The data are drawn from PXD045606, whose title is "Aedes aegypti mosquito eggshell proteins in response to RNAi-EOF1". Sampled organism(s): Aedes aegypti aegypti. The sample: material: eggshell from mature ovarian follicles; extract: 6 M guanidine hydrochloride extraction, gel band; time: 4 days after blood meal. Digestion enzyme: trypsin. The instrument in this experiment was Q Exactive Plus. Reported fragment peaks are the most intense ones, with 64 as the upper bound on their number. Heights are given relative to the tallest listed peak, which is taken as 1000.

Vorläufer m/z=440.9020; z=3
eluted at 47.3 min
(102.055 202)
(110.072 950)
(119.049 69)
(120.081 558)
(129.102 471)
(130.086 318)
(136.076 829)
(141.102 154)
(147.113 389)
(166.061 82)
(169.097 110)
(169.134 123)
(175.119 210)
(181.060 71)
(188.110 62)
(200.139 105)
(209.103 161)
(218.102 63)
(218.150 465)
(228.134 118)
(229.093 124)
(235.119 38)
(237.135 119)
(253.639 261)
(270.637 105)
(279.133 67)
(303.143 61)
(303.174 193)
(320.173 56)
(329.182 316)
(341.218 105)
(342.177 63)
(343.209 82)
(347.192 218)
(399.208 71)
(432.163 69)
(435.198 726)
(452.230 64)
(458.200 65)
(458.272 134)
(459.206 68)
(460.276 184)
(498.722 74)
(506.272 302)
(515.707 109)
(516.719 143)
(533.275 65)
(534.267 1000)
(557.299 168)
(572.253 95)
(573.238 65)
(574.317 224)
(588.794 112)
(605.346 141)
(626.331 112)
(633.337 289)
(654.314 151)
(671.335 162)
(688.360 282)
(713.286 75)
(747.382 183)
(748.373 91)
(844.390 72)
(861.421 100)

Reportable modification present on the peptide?
No modification to report.

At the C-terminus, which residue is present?
Lysine, K.

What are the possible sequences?
#1 YRDVVNNLEAK, 99%

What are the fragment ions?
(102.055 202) immonium E
(110.072 950) ?
(119.049 69) ?
(120.081 558) ?
(129.102 471) y1-H2O+
(130.086 318) y1-NH3+
(136.076 829) immonium Y
(141.102 154) ?
(147.113 389) y1+
(166.061 82) ?
(169.097 110) ?
(169.134 123) ?
(175.119 210) ?
(181.060 71) ?
(188.110 62) ?
(200.139 105) y2-H2O+
(209.103 161) ?
(218.102 63) b3++
(218.150 465) y2+
(228.134 118) internal NL
(229.093 124) internal NN
(235.119 38) ?
(237.135 119) ?
(253.639 261) ?
(270.637 105) ?
(279.133 67) ?
(303.143 61) b2-NH3+
(303.174 193) ?
(320.173 56) b2+
(329.182 316) y3-H2O+
(341.218 105) ?
(342.177 63) internal NNL
(343.209 82) ?
(347.192 218) y3+
(399.208 71) ?
(432.163 69) ?
(435.198 726) b3+
(452.230 64) ?
(458.200 65) ?
(458.272 134) ?
(459.206 68) ?
(460.276 184) y4+
(498.722 74) ?
(506.272 302) a4+
(515.707 109) ?
(516.719 143) ?
(533.275 65) ?
(534.267 1000) b4+
(557.299 168) ?
(572.253 95) ?
(573.238 65) ?
(574.317 224) y5+
(588.794 112) ?
(605.346 141) ?
(626.331 112) ?
(633.337 289) b5+
(654.314 151) ?
(671.335 162) y6-NH3+
(688.360 282) y6+
(713.286 75) ?
(747.382 183) b6+
(748.373 91) ?
(844.390 72) b7-NH3+
(861.421 100) b7+

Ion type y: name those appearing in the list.
y1, y2, y3, y4, y5 and y6.

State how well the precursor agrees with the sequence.
A theoretical m/z of 440.9017 puts the error at +0.6 ppm.

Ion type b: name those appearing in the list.
b2, b3, b4, b5, b6 and b7.